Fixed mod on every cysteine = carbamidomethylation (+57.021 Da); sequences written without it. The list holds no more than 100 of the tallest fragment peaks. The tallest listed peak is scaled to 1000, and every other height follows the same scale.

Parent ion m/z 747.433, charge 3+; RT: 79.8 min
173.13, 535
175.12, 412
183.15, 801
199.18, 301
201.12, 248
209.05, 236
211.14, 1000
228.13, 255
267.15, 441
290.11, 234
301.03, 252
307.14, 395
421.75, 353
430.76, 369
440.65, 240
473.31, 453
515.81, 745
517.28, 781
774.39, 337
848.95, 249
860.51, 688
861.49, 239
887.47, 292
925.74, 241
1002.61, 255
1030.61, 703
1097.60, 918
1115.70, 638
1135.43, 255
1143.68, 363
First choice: HRIPLVSGIGLPLIQEPLCK (confidence 0.90)
Chemical formula: C102H174N28O26S | Bond coverage: 7 of 19 | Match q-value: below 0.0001 | Protein: PD-(D/E)XK endonuclease-like domain-containing protein (NITMOv2_2265, A0A0K2GCJ3) | Protein positions: 333-352 | Precursor neutral mass: 2239.277 Da
Peak assignments: 183.15 (IP-CO internal); 211.14 (IP internal); 228.13 (GIG internal); 290.11 (y2-NH3+); 307.14 (y2+); 421.75 (b8-H2O++); 430.76 (b8++); 515.81 (b10++); 517.28 (y4+); 774.39 (y6+); 860.51 (b8+); 887.47 (y7+); 1002.61 (a10+); 1030.61 (b10+); 1097.60 (y9+); 1115.70 (a11+); 1143.68 (b11+)

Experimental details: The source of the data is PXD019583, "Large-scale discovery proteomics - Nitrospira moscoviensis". The sample material stems from Nitrospira moscoviensis. The sample: run type: fraction series; strain: M-1; genome: NZ_CP011801.1; material: cells; medium: NOB mineral salts medium with nitrite; setting: membrane bioreactor, steady state; extract: soluble protein fraction, high pH reversed-phase fractionated; fraction: high pH fraction 8. The digesting enzyme was trypsin. Source instrument: Q Exactive.